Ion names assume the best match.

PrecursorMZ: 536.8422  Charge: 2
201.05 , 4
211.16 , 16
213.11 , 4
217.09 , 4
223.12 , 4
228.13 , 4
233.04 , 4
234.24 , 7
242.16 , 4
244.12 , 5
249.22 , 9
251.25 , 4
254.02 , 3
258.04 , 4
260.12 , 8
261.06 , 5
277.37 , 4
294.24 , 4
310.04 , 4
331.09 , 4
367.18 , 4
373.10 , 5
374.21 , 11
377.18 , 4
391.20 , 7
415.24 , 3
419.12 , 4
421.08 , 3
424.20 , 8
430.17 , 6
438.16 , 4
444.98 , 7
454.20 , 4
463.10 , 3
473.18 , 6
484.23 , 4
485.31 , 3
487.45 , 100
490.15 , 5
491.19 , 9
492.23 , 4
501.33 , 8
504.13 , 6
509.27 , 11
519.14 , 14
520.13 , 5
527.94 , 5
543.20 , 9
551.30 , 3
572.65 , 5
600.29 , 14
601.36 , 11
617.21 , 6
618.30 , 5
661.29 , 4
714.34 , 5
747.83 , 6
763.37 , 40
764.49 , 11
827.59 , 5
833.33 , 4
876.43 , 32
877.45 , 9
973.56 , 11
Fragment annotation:
260.12 y2
373.10 y3
501.33 y4
600.29 y5
763.37 y6
876.43 y7
973.56 y8
487.45 y8++
310.04 b3
473.18 b4
484.23 y4-NH3
764.49 y6 isotope
877.45 y7 isotope
Peptide: VPLYVQLLK
Confidence: 99%
Formula: C53H89N11O12
Mass error: +0.6 ppm
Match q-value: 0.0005
Protein match: 5-methyltetrahydropteroyltriglutamate--homocysteine methyltransferase (metE, P80877)
Residues: 183-191
Measured neutral mass: 1071.670 Da

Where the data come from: Source species: Bacillus subtilis subsp. subtilis NCIB 3610 = ATCC 6051 = DSM 10. The sample: strain: NCIB 3610; material: pellicle biofilm cells; time: 32 h. The protease here was trypsin. Fragmentation mode: HCD. The fragment scans are low resolution (about ±0.5 m/z).